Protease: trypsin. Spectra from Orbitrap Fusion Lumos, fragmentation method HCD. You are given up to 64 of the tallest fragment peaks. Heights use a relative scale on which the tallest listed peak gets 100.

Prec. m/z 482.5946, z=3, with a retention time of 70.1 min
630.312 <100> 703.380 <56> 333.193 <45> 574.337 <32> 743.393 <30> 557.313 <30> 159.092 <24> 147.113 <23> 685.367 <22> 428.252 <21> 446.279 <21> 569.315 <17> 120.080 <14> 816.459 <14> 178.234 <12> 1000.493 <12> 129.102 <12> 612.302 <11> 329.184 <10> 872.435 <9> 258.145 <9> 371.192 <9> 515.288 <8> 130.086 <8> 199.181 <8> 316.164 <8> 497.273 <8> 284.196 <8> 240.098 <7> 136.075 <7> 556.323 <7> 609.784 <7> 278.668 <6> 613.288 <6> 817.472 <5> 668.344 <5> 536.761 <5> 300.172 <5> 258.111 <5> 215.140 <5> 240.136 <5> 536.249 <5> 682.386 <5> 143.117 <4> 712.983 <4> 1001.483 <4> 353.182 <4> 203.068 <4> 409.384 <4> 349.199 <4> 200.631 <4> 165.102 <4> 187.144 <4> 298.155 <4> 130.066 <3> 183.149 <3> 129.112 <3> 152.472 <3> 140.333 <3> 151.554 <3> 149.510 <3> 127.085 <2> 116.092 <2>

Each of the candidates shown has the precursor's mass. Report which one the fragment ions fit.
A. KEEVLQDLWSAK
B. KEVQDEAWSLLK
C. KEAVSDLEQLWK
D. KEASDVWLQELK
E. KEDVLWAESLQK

Choice C (KEAVSDLEQLWK). Match counts for b and y ions: 3 for A, 3 for B, 14 for C, 5 for D and 2 for E.

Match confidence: 99%
Peak labels: 147.113 = y1 +K, 333.193 = y2 +W, 446.279 = y3 +L, 574.337 = y4 +Q, 703.380 = y5 +E, 816.459 = y6 +L, 258.145 = b2 +KE, 329.184 = b3 +A, 428.252 = b4 +V, 515.288 = b5 +S, 630.312 = b6 +D, 743.393 = b7 +L, 872.435 = b8 +E, 1000.493 = b9 +Q, 129.102 = y1-H2O, 130.086 = y1-NH3, 316.164 = y2-NH3, 556.323 = y4-H2O, 557.313 = y4-NH3, 685.367 = y5-H2O, 1001.483 = y8-NH3, 240.136 = b2-H2O, 497.273 = b5-H2O, 612.302 = b6-H2O, 613.288 = b6-NH3, 203.068 = internal-SD, 240.098 = internal-EQ-H2O, 258.111 = internal-EQ, 300.172 = internal-LW, 353.182 = internal-LEQ-H2O, 371.192 = internal-LEQ, 159.092 = Imm-W